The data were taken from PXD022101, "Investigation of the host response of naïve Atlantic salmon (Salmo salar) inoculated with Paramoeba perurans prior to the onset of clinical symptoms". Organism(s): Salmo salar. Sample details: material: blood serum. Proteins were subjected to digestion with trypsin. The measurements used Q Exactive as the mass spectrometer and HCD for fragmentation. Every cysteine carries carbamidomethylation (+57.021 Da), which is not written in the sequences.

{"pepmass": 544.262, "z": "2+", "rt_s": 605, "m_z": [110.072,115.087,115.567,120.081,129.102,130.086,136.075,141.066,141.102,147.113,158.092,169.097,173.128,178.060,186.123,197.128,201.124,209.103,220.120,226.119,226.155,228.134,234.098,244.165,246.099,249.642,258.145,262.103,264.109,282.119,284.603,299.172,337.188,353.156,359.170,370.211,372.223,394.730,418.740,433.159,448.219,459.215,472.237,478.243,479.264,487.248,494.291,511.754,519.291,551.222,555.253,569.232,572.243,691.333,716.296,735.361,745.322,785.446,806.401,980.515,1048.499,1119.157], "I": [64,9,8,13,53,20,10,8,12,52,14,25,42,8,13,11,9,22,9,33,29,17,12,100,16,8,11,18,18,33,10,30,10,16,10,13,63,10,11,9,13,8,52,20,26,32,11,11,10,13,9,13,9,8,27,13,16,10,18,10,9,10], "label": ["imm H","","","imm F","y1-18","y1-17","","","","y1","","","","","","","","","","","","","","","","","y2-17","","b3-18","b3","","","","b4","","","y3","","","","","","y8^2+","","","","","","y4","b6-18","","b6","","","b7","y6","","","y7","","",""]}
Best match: GSHASEFPQK
Probability correct: 0.99
Mods: none
Elemental formula: C47H70N14O16
Calculated mass: 1086.5094 Da
Explained intensity: 40%
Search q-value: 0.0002
Species: Salmo salar
Measured neutral mass: 1086.509 Da
Stretches of unproven order: G1-S2, S5-E6, P8-Q9